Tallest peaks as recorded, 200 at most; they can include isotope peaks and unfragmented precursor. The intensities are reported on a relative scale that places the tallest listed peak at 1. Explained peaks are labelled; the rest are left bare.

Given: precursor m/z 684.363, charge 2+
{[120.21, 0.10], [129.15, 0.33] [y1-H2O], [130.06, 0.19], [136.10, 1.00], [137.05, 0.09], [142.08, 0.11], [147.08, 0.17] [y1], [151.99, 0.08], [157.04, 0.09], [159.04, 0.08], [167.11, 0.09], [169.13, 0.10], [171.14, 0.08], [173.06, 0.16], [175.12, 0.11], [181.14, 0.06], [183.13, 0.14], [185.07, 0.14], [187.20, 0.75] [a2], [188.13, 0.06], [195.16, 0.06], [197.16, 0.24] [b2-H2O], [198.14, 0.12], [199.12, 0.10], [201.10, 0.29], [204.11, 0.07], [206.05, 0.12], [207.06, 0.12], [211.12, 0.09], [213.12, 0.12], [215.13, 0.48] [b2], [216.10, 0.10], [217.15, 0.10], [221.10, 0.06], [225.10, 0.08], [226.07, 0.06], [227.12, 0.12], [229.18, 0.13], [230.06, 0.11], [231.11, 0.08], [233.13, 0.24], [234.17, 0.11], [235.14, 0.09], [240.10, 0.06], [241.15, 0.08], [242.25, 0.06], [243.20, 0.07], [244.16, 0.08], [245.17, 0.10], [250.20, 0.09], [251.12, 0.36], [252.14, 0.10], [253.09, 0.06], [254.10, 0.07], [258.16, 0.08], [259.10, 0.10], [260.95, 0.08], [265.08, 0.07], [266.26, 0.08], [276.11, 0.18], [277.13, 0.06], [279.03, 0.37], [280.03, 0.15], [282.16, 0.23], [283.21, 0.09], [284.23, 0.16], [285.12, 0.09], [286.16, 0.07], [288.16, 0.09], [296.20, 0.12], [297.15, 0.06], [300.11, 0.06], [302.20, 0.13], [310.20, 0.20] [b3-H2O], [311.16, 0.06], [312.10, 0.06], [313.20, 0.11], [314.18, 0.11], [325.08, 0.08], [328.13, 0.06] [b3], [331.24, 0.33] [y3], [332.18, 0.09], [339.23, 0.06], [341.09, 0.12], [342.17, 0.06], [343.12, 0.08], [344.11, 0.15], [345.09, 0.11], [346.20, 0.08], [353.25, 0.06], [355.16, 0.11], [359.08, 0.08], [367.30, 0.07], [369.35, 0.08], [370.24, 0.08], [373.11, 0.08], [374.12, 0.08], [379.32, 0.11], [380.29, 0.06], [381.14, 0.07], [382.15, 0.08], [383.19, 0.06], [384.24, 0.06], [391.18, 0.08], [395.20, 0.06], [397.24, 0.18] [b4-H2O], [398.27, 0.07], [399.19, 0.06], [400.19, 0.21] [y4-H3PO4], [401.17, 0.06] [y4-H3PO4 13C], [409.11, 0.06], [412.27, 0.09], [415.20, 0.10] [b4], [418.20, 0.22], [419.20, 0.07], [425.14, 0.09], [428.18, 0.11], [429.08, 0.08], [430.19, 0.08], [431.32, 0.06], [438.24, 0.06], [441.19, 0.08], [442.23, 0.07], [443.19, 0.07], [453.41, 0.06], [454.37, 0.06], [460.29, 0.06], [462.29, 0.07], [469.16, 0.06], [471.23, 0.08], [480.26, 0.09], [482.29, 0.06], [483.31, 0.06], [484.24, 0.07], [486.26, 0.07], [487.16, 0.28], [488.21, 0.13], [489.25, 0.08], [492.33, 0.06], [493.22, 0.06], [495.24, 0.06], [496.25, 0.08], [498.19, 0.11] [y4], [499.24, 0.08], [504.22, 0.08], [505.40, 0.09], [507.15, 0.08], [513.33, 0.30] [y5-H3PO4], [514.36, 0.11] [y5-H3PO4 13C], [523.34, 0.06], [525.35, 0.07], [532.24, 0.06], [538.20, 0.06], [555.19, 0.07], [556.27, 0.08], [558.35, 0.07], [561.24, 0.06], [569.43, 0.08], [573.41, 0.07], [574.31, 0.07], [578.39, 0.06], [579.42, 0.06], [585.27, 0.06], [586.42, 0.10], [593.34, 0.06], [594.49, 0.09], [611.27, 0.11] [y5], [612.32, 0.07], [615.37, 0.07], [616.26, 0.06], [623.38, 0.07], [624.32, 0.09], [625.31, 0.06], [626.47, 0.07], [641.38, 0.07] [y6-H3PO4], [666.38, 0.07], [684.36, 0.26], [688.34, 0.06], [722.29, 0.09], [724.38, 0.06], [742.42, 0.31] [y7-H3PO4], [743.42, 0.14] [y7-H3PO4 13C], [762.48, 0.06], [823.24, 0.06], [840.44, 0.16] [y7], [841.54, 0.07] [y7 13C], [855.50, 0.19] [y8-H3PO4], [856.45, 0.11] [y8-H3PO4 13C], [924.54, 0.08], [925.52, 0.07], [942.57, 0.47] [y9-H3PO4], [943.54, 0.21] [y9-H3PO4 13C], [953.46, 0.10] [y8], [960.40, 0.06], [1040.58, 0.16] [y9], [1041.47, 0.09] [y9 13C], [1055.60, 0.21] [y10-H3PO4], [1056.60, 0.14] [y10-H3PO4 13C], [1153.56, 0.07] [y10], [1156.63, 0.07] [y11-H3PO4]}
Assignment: LTISLTQLS[Phospho]PSK, probability 0.95
Formula: C57H103N14O22P | Calculated mass: 1366.7109 Da | Share of listed intensity explained: 28% | Backbone bonds with an ion: 8 of 11 | Taxon: Mus musculus | Order not fixed by the main ion series: L1-T2, T6-Q7, P10-S11

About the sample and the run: Sample species: Mus musculus. Instrument for these spectra: Orbitrap Fusion Lumos. The fragment scans are low resolution (about ±0.5 m/z).